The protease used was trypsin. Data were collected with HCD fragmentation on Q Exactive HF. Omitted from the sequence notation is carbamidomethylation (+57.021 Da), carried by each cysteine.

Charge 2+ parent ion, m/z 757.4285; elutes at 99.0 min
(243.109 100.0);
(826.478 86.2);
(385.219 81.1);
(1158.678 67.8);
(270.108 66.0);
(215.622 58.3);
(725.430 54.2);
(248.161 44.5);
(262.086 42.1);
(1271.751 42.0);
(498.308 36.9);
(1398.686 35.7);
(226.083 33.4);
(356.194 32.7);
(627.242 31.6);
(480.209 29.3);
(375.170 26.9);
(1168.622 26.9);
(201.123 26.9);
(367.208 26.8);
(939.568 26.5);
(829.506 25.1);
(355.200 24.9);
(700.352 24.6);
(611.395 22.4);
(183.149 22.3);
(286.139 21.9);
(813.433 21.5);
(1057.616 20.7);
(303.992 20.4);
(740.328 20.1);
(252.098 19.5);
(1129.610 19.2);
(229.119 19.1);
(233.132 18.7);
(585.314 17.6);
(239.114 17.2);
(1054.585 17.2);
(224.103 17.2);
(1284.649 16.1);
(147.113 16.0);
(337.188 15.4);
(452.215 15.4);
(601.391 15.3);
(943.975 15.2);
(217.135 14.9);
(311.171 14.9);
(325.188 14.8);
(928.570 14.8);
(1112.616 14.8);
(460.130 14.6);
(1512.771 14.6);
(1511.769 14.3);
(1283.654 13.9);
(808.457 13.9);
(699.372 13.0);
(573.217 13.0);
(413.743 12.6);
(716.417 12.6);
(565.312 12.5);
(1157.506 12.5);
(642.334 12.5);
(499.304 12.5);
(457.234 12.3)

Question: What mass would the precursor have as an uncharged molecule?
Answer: With 1.00728 as the proton mass, (m/z − 1.00728) × 2 = 1512.842 Da.

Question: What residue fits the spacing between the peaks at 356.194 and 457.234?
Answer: The spacing comes out at 101.040. That corresponds to threonine (T), residue mass 101.048.

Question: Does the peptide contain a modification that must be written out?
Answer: None.

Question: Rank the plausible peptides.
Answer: NQITEVLDLDLIK
ID confidence: firm

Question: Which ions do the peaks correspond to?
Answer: {"147.113": "y1 +K", "601.391": "y5", "716.417": "y6 +D", "829.506": "y7 +L", "928.570": "y8 +V", "1057.616": "y9 +E", "1158.678": "y10 +T", "1271.751": "y11 +I", "243.109": "b2 +NQ", "356.194": "b3 +I", "457.234": "b4 +T", "226.083": "b2-NH3"}
Likely co-fragmented peptide: DGPLNM[Oxidation]ILDDGGDLTNLIHTK (3+), giving y2 248.161, b3 270.108, y3 385.219, y4 498.308, y6 725.430, y7 826.478, y8 939.568, y9 1054.585, y12 1283.654, y13 1398.686, y14 1511.769